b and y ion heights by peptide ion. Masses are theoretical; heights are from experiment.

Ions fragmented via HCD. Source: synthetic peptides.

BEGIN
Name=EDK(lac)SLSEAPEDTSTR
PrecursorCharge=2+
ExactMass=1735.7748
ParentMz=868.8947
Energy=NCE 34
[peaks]
(805.37 100) (y7)
(1092.48 96) (y10)
(876.41 65) (y8)
(1292.60 41) (y12)
(175.12 36) (y1)
(464.25 31) (y4)
(1005.45 31) (y9)
(445.19 26) (b3)
(1205.56 26) (y11)
(579.27 11) (y5)
(363.20 8) (y3)
(532.22 6) (b4)
(245.08 4) (b2)
END

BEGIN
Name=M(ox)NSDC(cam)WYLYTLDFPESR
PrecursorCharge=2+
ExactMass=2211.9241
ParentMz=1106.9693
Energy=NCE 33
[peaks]
(635.31 100) (y5)
(1127.54 65) (y9)
(488.25 56) (y4)
(175.12 46) (y1)
(1240.62 44) (y10)
(1403.68 39) (y11)
(964.47 38) (y8)
(262.15 30) (y2)
(262.09 27) (b2)
(1589.76 24) (y12)
(750.34 18) (y6)
(863.43 17) (y7)
END

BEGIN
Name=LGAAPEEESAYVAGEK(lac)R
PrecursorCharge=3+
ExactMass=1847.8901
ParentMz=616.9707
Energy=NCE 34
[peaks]
(632.34 100) (y5)
(561.30 69) (y4)
(175.12 35) (y1)
(731.40 35) (y6)
(375.24 26) (y2)
(955.44 19) (b10)
(894.47 18) (y7)
(242.15 14) (b3)
(171.11 14) (b2)
(504.28 8) (y3)
(1118.50 8) (b11)
(313.19 8) (b4)
(316.67 7) (y5^2+)
(1052.54 6) (y9)
(965.51 4) (y8)
(884.40 4) (b9)
(797.37 4) (b8)
(1310.62 4) (y11)
(668.33 4) (b7)
(539.28 4) (b6)
(281.15 3) (y4^2+)
END

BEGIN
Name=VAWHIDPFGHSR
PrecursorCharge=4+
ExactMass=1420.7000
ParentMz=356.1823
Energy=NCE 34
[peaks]
(456.23 100) (y4)
(700.35 69) (y6)
(603.30 59) (y5)
(262.15 30) (y2)
(175.12 26) (y1)
(350.68 24) (y6^2+)
(399.21 20) (y3)
(200.11 20) (y3^2+)
(815.38 12) (y7)
(302.15 7) (y5^2+)
(624.30 6) (b11^2+)
(928.46 5) (y8)
(228.62 5) (y4^2+)
(355.85 5) (y9^3+)
(171.11 4) (b2)
(533.26 3) (y9^2+)
(304.17 3) (b5^2+)
(408.19 3) (y7^2+)
END

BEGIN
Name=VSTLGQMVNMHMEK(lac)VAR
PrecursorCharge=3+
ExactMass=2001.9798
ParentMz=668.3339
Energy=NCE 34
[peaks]
(801.88 100) (y13^2+)
(1187.57 81) (y9)
(942.48 70) (y7)
(805.42 59) (y6)
(1286.63 41) (y10)
(709.34 41) (y11^2+)
(1073.52 39) (y8)
(674.38 31) (y5)
(643.82 30) (y10^2+)
(858.42 29) (y14^2+)
(471.74 25) (y7^2+)
(594.29 23) (y9^2+)
(175.12 22) (y1)
(1417.67 20) (y11)
(545.34 18) (y4)
(952.46 17) (y16^2+)
(187.11 17) (b2)
(246.16 16) (y2)
(908.95 11) (y15^2+)
(773.37 10) (y12^2+)
(345.22 9) (y3)
(288.16 9) (b3)
(537.27 8) (y8^2+)
(1602.75 4) (y13)
(879.42 3) (b15^2+)
(401.24 1) (b4)
END

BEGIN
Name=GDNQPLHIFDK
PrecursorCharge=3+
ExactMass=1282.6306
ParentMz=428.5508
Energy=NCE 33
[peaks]
(147.11 100) (y1)
(409.21 87) (y3)
(659.35 70) (y5)
(522.29 62) (y4)
(262.14 61) (y2)
(869.49 49) (y7)
(330.18 46) (y5^2+)
(173.06 41) (b2)
(435.25 37) (y7^2+)
(386.72 30) (y6^2+)
(772.44 24) (y6)
(287.10 10) (b3)
END

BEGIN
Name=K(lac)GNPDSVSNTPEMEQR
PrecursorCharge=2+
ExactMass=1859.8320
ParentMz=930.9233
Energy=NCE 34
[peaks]
(1091.48 100) (y9)
(789.36 76) (y6)
(1489.66 71) (y13)
(372.19 61) (b3)
(1277.58 52) (y11)
(258.14 46) (b2)
(175.12 30) (y1)
(1190.55 25) (y10)
(303.18 25) (y2)
(1004.45 23) (y8)
(890.40 22) (y7)
(563.26 22) (y4)
(432.22 14) (y3)
(745.33 11) (y13^2+)
(1392.61 9) (y12)
(1660.72 8) (y15)
(469.24 7) (b4)
END

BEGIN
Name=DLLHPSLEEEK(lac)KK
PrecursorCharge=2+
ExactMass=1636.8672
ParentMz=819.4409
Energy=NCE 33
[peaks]
(1159.62 100) (y9)
(479.26 29) (b4)
(648.84 18) (y10^2+)
(229.12 12) (b2)
(1062.57 10) (y8)
(580.31 9) (y9^2+)
(1363.67 8) (b11)
(1163.56 8) (b10)
(475.32 7) (y3)
(147.11 6) (y1)
(275.21 6) (y2)
(1296.68 5) (y10)
(776.43 4) (b7)
(733.41 4) (y5)
(705.39 3) (y11^2+)
(975.54 3) (y7)
(604.37 3) (y4)
(905.47 3) (b8)
(862.45 3) (y6)
(1034.52 2) (b9)
(342.20 2) (b3)
(761.93 2) (y12^2+)
(576.31 2) (b5)
END

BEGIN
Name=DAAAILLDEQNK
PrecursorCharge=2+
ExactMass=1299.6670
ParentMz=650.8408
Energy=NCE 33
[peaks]
(258.11 100) (b3)
(329.15 78) (b4)
(859.45 69) (y7)
(187.07 57) (b2)
(746.37 48) (y6)
(633.28 39) (y5)
(972.54 33) (y8)
(442.23 20) (b5)
(518.26 17) (y4)
(1043.57 17) (y9)
(261.16 14) (y2)
(389.21 9) (y3)
(147.11 8) (y1)
(555.31 6) (b6)
(1114.61 4) (y10)
END

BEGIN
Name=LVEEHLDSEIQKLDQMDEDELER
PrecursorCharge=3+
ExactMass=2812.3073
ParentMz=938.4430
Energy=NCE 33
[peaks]
(1279.51 100) (y10)
(1392.59 69) (y11)
(1052.49 47) (b9)
(175.12 46) (y1)
(905.38 39) (y7)
(1036.43 38) (y8)
(1164.48 34) (y9)
(1293.63 32) (b11)
(608.30 31) (b5)
(790.36 30) (y6)
(213.16 27) (b2)
(546.29 27) (y4)
(1046.97 26) (y17^2+)
(1172.04 23) (y19^2+)
(1165.57 22) (b10)
(1520.69 22) (y12)
(760.85 18) (y12^2+)
(836.41 17) (b7)
(1103.51 16) (y18^2+)
(721.39 15) (b6)
(661.32 14) (y5)
(342.20 12) (b3)
(1301.08 12) (y21^2+)
(825.42 10) (b14^2+)
(767.91 9) (b13^2+)
(417.25 8) (y3)
(989.46 8) (y16^2+)
(1012.49 7) (b17^2+)
(304.16 7) (y2)
(1236.56 7) (y20^2+)
(889.45 6) (b15^2+)
(526.75 5) (b9^2+)
(824.88 4) (y13^2+)
END

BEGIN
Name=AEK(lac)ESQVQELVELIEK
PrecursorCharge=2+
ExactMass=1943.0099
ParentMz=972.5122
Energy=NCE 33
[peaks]
(401.20 100) (b3)
(631.37 46) (y5)
(502.32 41) (y4)
(276.16 37) (y2)
(1100.62 34) (y9)
(389.24 34) (y3)
(1199.69 30) (y10)
(1414.78 30) (y12)
(147.11 25) (y1)
(530.25 23) (b4)
(201.09 20) (b2)
(843.52 19) (y7)
(730.43 19) (y6)
(1543.82 16) (y13)
(1327.75 9) (y11)
(745.34 8) (b6)
(844.40 7) (b7)
(617.28 6) (b5)
(551.26 3) (b9^2+)
(1101.51 3) (b9)
END

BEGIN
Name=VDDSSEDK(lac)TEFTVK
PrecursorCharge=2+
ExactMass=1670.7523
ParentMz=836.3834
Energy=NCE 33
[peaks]
(1039.53 100) (y8)
(147.11 95) (y1)
(724.39 75) (y6)
(215.10 72) (b2)
(494.30 67) (y4)
(347.23 66) (y3)
(1255.61 61) (y10)
(924.50 56) (y7)
(623.34 50) (y5)
(330.13 48) (b3)
(1168.57 43) (y9)
(246.18 40) (y2)
(1342.64 34) (y11)
(1457.66 29) (y12)
(417.16 24) (b4)
(1572.69 19) (y13)
END